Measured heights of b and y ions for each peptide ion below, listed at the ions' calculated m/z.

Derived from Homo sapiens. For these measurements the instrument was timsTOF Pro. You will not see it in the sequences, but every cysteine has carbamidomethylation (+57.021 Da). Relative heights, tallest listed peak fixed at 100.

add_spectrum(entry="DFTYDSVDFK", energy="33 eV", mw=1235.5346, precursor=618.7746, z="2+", peak_list={294.181: (35, "y2"), 409.208: (41, "y3"), 508.277: (33, "y4"), 527.214: (35, "b4"), 595.309: (44, "y5"), 710.336: (77, "y6"), 873.399: (100, "y7"), 943.368: (24, "b8"), 974.447: (70, "y8"), 1121.515: (5, "y9")})

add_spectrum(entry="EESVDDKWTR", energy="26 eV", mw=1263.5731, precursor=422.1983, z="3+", peak_list={276.167: (38, "y2"), 295.674: (43, "y4(2+)"), 353.188: (45, "y5(2+)"), 410.701: (47, "y6(2+)"), 462.246: (34, "y3"), 590.341: (33, "y4"), 705.368: (45, "y5"), 803.342: (29, "b7"), 820.395: (100, "y6"), 919.463: (18, "y7"), 1006.495: (19, "y8")})

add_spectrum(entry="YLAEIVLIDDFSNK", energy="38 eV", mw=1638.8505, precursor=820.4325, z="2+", peak_list={348.188: (100, "y3"), 477.234: (63, "b4"), 590.318: (76, "b5"), 689.387: (59, "b6"), 725.310: (69, "y6"), 802.471: (49, "b7"), 838.394: (68, "y7"), 951.478: (58, "y8"), 1050.547: (50, "y9"), 1292.677: (24, "b11"), 1363.710: (41, "y12"), 1476.794: (9, "y13")})

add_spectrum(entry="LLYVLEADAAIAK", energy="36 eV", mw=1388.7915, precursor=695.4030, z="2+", peak_list={588.335: (93, "y6"), 659.372: (96, "y7"), 731.434: (41, "b6"), 788.415: (100, "y8"), 901.499: (63, "y9"), 988.535: (74, "b9"), 1163.631: (43, "y11"), 1276.715: (51, "y12")})

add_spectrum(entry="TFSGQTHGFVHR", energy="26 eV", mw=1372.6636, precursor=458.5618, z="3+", peak_list={249.123: (5, "b2"), 279.661: (4, "y4(2+)"), 312.178: (14, "y2"), 336.155: (3, "b3"), 376.701: (5, "y6(2+)"), 380.175: (4, "b7(2+)"), 411.246: (16, "y3"), 427.225: (9, "y7(2+)"), 482.220: (3, "b9(2+)"), 491.254: (6, "y8(2+)"), 519.765: (13, "y9(2+)"), 521.235: (5, "b5"), 558.315: (21, "y4"), 563.281: (8, "y10(2+)"), 600.283: (4, "b11(2+)"), 615.336: (100, "y5"), 636.815: (15, "y11(2+)"), 752.395: (54, "y6"), 759.342: (3, "b7"), 816.363: (3, "b8"), 853.443: (41, "y7"), 981.501: (8, "y8"), 1038.523: (6, "y9"), 1062.500: (2, "b10"), 1125.555: (3, "y10")})

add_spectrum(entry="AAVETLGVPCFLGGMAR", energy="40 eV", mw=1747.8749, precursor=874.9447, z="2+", peak_list={371.193: (46, "b4"), 472.240: (37, "b5"), 491.239: (95, "y5"), 585.324: (35, "b6"), 604.324: (88, "y6"), 642.346: (100, "b7"), 741.414: (54, "b8"), 751.392: (36, "y7"), 911.423: (72, "y8"), 1008.475: (52, "y9"), 1107.544: (39, "y10"), 1164.565: (84, "y11"), 1277.649: (52, "y12")})

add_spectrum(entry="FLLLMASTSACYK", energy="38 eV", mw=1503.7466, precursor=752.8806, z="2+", peak_list={261.160: (42, "b2"), 374.244: (100, "b3"), 470.207: (24, "y3"), 487.328: (31, "b4"), 541.244: (31, "y4"), 628.276: (49, "y5"), 729.324: (44, "y6"), 816.356: (30, "y7"), 887.393: (57, "y8"), 1018.433: (41, "y9"), 1131.517: (39, "y10"), 1244.601: (11, "y11")})